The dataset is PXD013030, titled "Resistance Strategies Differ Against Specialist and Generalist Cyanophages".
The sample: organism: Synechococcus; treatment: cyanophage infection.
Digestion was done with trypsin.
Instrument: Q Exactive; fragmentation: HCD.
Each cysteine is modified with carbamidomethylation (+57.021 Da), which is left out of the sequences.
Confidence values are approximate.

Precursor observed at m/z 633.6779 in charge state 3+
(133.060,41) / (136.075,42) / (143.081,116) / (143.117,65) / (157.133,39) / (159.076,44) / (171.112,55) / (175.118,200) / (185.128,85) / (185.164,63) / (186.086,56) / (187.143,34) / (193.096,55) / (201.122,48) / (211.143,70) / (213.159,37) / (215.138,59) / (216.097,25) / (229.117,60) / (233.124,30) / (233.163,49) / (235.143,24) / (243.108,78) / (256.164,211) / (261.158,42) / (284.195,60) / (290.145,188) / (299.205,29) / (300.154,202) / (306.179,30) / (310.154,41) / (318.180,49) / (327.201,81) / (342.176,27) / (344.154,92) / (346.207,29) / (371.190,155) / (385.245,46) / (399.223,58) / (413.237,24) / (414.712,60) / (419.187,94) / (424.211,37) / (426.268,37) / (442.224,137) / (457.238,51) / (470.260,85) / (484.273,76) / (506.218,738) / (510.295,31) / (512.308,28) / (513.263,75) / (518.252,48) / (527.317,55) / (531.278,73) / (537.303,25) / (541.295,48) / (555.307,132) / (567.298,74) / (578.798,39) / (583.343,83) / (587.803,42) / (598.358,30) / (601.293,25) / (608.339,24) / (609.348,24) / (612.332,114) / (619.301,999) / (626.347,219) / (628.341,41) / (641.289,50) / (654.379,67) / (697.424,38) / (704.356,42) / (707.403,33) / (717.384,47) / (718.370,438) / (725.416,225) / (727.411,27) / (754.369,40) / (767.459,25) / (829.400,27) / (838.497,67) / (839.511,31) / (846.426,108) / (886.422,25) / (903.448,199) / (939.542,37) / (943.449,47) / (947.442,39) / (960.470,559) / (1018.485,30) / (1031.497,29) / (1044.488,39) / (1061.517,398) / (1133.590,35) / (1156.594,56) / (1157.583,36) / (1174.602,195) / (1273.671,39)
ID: AALADIAVLTGGQVISEDR
Probability correct: 0.99
Competing matches: -
Mods: none
Calculated monoisotopic mass: 1898.0109 Da
Precursor mass error: +0.5 ppm
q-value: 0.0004
Observed mass: 1898.012 Da
Stretches of unproven order: none
Marked peaks:
143.08: b2
143.12: int(AV-CO)
157.13: int(AL-CO)
159.08: int(TG)
171.11: int(AV)
175.12: y1
185.13: int(AL)
185.16: int(VL-CO)
186.09: int(GQ)
187.14: int(LT-CO)
201.12: int(IS)
213.16: int(VL)
215.14: int(LT)
216.10: int(TGG)
229.12: int(DI)
243.11: int(GGQ)
256.16: b3
284.20: int(IAV)
290.15: y2
299.21: a4
300.15: int(LAD)
310.15: y5++
327.20: b4
342.18: int(GGQV)
344.15: int(TGGQ)
371.19: int(ALAD)
385.25: int(AVLT)
399.22: int(DIAV)
413.24: int(LADI)
414.71: y7-H2O++
419.19: y3
442.22: b5
506.22: y4
527.32: a6
537.30: b6-H2O
555.31: b6
578.80: y11-H2O++
587.80: y11++
601.29: y5-H2O
608.34: b7-H2O
619.30: y5
626.35: b7
697.42: a8
707.40: b8-H2O
718.37: y6
725.42: b8
829.40: y7-NH3
838.50: b9
846.43: y7
886.42: y8-NH3
903.45: y8
939.54: b10
943.45: y9-NH3
960.47: y9
1044.49: y10-NH3
1061.52: y10
1156.59: y11-H2O
1157.58: y11-NH3
1174.60: y11
1273.67: y12